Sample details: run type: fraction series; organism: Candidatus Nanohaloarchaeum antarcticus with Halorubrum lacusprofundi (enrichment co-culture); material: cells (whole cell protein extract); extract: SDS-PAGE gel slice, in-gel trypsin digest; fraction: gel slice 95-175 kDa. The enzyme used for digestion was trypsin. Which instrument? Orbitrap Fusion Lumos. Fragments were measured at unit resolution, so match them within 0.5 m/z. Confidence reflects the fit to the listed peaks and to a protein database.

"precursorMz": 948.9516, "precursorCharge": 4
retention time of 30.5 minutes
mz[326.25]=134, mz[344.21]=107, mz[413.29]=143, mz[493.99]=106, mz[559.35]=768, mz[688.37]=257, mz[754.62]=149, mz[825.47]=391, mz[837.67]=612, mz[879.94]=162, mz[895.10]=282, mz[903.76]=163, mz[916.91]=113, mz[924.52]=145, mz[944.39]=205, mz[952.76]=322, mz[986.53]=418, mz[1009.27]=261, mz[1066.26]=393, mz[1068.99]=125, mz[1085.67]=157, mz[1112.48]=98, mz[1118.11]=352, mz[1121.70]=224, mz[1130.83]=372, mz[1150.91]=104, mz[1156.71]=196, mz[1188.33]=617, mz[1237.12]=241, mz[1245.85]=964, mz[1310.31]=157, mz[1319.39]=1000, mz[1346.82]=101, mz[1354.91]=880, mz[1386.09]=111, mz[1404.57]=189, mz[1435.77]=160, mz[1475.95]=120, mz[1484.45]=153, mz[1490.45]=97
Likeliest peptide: LTEVKENGDVAFDDENLDDYRTETVVHEPTVSR - 99%
Modifications: none
Monoisotopic mass: 3791.7762 Da
Precursor mass error: +0.3 ppm
Intensity explained: 85%
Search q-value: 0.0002
Neutral mass: 3791.777 Da
Order not fixed by the main ion series: L1-E3, V4-N7, G8-D9, Y20-T24, P29-R33
Annotated peaks:
mz[326.25]=134 <b3-18>, mz[344.21]=107 <b3>, mz[413.29]=143 <y7^2>, mz[493.99]=106 <b9^2>, mz[559.35]=768 <y5>, mz[688.37]=257 <y6>, mz[754.62]=149 <?>, mz[825.47]=391 <y7>, mz[837.67]=612 <y14^2>, mz[879.94]=162 <b16-18^2 or y22^3>, mz[895.10]=282 <y15^2>, mz[903.76]=163 <y23^3>, mz[916.91]=113 <?>, mz[924.52]=145 <y8>, mz[944.39]=205 <?>, mz[952.76]=322 <y16^2>, mz[986.53]=418 <b9>, mz[1009.27]=261 <y17^2>, mz[1066.26]=393 <y18^2>, mz[1068.99]=125 <?>, mz[1085.67]=157 <b10>, mz[1112.48]=98 <?>, mz[1118.11]=352 <?>, mz[1121.70]=224 <y19-18^2>, mz[1130.83]=372 <y19^2>, mz[1150.91]=104 <y30^3>, mz[1156.71]=196 <b11>, mz[1188.33]=617 <y20^2>, mz[1237.12]=241 <?>, mz[1245.85]=964 <y21^2>, mz[1310.31]=157 <y22-18^2>, mz[1319.39]=1000 <y22^2>, mz[1346.82]=101 <?>, mz[1354.91]=880 <y23^2>, mz[1386.09]=111 <b24^2>, mz[1404.57]=189 <y24^2>, mz[1435.77]=160 <?>, mz[1475.95]=120 <b26-18^2>, mz[1484.45]=153 <?>, mz[1490.45]=97 <y26^2>